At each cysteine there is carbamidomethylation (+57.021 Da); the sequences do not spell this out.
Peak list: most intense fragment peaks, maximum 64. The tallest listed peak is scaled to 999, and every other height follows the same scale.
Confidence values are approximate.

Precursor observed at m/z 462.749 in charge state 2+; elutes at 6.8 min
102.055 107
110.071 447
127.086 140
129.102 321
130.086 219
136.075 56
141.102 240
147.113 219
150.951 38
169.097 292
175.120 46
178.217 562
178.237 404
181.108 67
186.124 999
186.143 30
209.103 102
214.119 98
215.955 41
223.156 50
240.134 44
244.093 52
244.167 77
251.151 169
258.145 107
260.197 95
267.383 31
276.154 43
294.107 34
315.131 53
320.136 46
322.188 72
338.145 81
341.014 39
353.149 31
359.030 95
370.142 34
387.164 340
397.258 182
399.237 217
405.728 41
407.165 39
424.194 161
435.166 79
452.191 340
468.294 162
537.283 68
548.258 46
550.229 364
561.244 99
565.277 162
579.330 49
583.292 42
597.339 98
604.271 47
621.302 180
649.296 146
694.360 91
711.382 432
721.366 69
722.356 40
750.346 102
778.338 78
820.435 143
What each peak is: 102.06 -> immonium E, 110.07 -> immonium H, 129.10 -> y1-H2O, 130.09 -> y1-NH3, 147.11 -> y1, 186.12 -> a2, 214.12 -> b2, 260.20 -> y2, 315.13 -> NEA internal, 320.14 -> EAH-H2O internal, 322.19 -> AHL internal, 338.15 -> EAH internal, 397.26 -> y3, 405.73 -> y7^2+, 452.19 -> NEAH internal, 468.29 -> y4, 579.33 -> y5-H2O, 597.34 -> y5, 694.36 -> y6-NH3, 711.38 -> y6
Leading candidate: NVNEAHLK [0.99]
Chemical formula: C39H65N13O13; Calculated mass: 923.4825 Da; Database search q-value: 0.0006

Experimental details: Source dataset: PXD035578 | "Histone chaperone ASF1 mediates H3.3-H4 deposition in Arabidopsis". Taxonomy: Arabidopsis thaliana. Co-immunoprecipitation of epitope-tagged ASF1 from young inflorescences; urea digestion with Lys-C and trypsin; C18 desalting; 140 min nano-LC gradient on an in-house ReproSil C18 column; Orbitrap Fusion/Lumos MS/MS. Conditions of this sample: strain: Col-0; method: IP-MS, 140 min gradient, Orbitrap. The peptides come from proteins digested with trypsin. For these spectra the fragmentation method was HCD.